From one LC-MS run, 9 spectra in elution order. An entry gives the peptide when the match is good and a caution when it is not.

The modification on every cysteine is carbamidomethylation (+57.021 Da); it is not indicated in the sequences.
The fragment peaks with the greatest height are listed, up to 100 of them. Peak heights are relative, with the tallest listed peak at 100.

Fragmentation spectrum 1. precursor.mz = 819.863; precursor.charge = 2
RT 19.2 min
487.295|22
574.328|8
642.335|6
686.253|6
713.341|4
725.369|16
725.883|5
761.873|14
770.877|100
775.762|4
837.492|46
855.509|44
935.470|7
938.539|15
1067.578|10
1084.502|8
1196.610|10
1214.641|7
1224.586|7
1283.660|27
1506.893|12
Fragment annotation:
487.295,y4
574.328,y5
642.335,y12-H3PO4++
686.253,b6-H3PO4
770.877,precursor-H3PO4++
837.492,y8-H2O
855.509,y8
938.539,y9-H3PO4
1067.578,y10-H3PO4
1196.610,y11-H3PO4
1283.660,y12-H3PO4
Putative IDs: {"PCSEET[Phospho]PAISPSKR": "50%", "PCSEETPAIS[Phospho]PSKR": "45%"}
The site of the modification is ambiguous.

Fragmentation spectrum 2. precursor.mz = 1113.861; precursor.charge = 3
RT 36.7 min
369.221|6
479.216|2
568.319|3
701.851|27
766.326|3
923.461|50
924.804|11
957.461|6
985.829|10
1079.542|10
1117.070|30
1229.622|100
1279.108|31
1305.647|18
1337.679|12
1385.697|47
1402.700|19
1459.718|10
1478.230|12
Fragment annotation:
369.221,y3
568.319,y5
701.851,y13++
766.326,b9-H2O
923.461,y8
1079.542,y10
1117.070,y22-H3PO4++
1229.622,y24-H3PO4++
1305.647,y12
1402.700,y13
1459.718,y14
Putative IDs: {"GTEPSPGGTPQPSRPVS[Phospho]PAGPPEGVPEEAQPPR": "75%", "GTEPSPGGTPQPS[Phospho]RPVSPAGPPEGVPEEAQPPR": "15%"}
The site of the modification is ambiguous.

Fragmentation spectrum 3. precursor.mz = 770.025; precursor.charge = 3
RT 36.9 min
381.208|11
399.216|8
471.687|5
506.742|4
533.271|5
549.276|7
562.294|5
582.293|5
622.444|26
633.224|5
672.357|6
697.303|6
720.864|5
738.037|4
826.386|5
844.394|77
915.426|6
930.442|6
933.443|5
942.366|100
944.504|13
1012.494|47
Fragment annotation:
506.742,y9++
582.293,y5
826.386,y7-H2O
844.394,y7
915.426,y8
1012.494,y9
Putative IDs: {"WKELSKEDLS[Phospho]PAFDHSPNK": "50%", "WKELS[Phospho]KEDLSPAFDHSPNK": "10%", "none of these": "40%"}
The site of the modification is ambiguous.

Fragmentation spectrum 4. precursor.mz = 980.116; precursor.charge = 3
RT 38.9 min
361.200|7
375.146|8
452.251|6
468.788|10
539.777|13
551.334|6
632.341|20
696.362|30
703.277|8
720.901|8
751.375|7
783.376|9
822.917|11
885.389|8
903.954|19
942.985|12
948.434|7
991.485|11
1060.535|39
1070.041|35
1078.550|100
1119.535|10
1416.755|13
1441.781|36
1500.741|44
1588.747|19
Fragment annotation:
361.200,y2
375.146,b4
452.251,int PASPV
539.777,y9++
696.362,y5
1060.535,y9-H2O
1078.550,y9
1500.741,y13-H3PO4
Putative IDs: {"TSADAQEPASPVVSPQQS[Phospho]PPTSPHTWR": "80%", "none of these": "20%"}

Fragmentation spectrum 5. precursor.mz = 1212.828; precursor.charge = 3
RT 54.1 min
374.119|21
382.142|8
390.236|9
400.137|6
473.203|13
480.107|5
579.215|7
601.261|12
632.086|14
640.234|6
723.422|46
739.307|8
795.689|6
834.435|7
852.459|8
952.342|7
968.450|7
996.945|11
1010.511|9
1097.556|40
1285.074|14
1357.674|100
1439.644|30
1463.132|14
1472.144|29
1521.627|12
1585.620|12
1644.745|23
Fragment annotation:
382.142,b5-H3PO4
390.236,y4
473.203,int PM[Oxidation]EV
480.107,b5
601.261,int PM[Oxidation]EVQ
723.422,y7
834.435,y8-H2O
852.459,y8
968.450,y19++
996.945,y20++
1010.511,y10
1097.556,y11
1285.074,y25++
1357.674,y13
1463.132,y28-NH3++
1644.745,y16
Putative IDs: {"[Gln->pyro-Glu]-QGS[Phospho]GSSQPM[Oxidation]EVQEGYGFGSGDDPYSSAEPHVSGVK": "30%", "[Gln->pyro-Glu]-QGSGS[Phospho]SQPM[Oxidation]EVQEGYGFGSGDDPYSSAEPHVSGVK": "30%", "[Gln->pyro-Glu]-QGSGSS[Phospho]QPM[Oxidation]EVQEGYGFGSGDDPYSSAEPHVSGVK": "25%"}
The site of the modification is ambiguous.

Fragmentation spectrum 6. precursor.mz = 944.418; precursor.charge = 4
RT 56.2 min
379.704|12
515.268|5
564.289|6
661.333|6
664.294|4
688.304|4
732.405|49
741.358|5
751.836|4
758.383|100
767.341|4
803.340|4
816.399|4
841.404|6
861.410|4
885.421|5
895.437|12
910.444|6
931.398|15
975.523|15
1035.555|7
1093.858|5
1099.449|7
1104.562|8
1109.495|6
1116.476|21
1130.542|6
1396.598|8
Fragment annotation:
661.333,y5
688.304,b7
741.358,y6-NH3
758.383,y6
803.340,b8
841.404,y7-H3PO4
931.398,b10
1099.449,b12-NH3
1116.476,b12
1396.598,y12
Putative IDs: {"GQPGNAYDGAGQPSAAYLSMSQGAVANANST[Phospho]PPPYER": "35%", "GQPGNAYDGAGQPSAAYLSMSQGAVANANS[Phospho]TPPPYER": "20%", "none of these": "45%"}
The site of the modification is ambiguous.

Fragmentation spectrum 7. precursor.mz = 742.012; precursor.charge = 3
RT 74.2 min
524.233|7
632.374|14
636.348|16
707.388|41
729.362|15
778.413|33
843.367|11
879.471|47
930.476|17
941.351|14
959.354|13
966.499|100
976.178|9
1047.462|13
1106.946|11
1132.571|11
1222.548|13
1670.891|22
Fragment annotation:
524.233,b11-H3PO4++
636.348,y5
707.388,y6
778.413,y7
843.367,b17-NH3++
879.471,y8
941.351,b10-H2O
959.354,b10
966.499,y9
1047.462,b11-H3PO4
Putative IDs: {"VGS[Phospho]HPEGGASWLSTAANFLSR": "85%", "VGSHPEGGAS[Phospho]WLSTAANFLSR": "5%"}
The site of the modification is ambiguous.

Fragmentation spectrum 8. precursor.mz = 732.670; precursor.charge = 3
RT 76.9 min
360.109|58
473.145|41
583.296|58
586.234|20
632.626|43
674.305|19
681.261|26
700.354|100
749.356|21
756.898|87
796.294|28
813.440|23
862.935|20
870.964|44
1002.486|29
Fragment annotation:
473.145,b4
583.296,y6-H3PO4
586.234,b5
681.261,y6
700.354,y13-H3PO4++
749.356,y13++
756.898,y14-H3PO4++
796.294,y7
813.440,y15-H3PO4++
870.964,y16-H3PO4++
1002.486,b8
Putative IDs: {"[Acetyl]-ADEDLIFRLEGVDGGQS[Phospho]PR": "90%"}

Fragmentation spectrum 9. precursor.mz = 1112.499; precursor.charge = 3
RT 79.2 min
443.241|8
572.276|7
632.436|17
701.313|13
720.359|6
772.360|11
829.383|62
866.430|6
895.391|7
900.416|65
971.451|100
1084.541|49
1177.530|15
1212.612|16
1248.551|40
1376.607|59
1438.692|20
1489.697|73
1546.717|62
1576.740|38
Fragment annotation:
443.241,y5
572.276,y6
701.313,y7
772.360,y8
829.383,y9
895.391,y18++
900.416,y10
971.451,y11
1084.541,y12
1177.530,b10
1212.612,y13
1248.551,b11
1376.607,b12
1438.692,y15
1489.697,b13
1546.717,b14
Putative IDs: {"DSLGDFIEHYAQLGPSS[Phospho]PEQLAAGAEEGGGPR": "75%", "DSLGDFIEHYAQLGPS[Phospho]SPEQLAAGAEEGGGPR": "15%"}
The site of the modification is ambiguous.

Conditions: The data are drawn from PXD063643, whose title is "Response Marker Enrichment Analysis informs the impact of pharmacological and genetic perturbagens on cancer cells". The sample analysed here came from Homo sapiens. This study builds and validates an enrichment method, Response Marker Enrichment Analysis, for inferring the effects of drugs on cancer cells from proteomics data. In this phosphoproteomics set, three acute myeloid leukaemia cell lines (P31/FUJ, MV4-11, HL-60) were treated with cytarabine for 2, 6 or 24 hours or left as controls, in triplicate, to build compound activity marker signatures. Conditions of this sample: strain: HL-60; material: acute myeloid leukaemia cell line cells; health: acute myeloid leukaemia; treatment: cytarabine; dose: 2 µM; time: 6 h; extract: phosphopeptide enrichment (TiO2). The proteins had been digested by trypsin. Spectra were acquired on Q Exactive.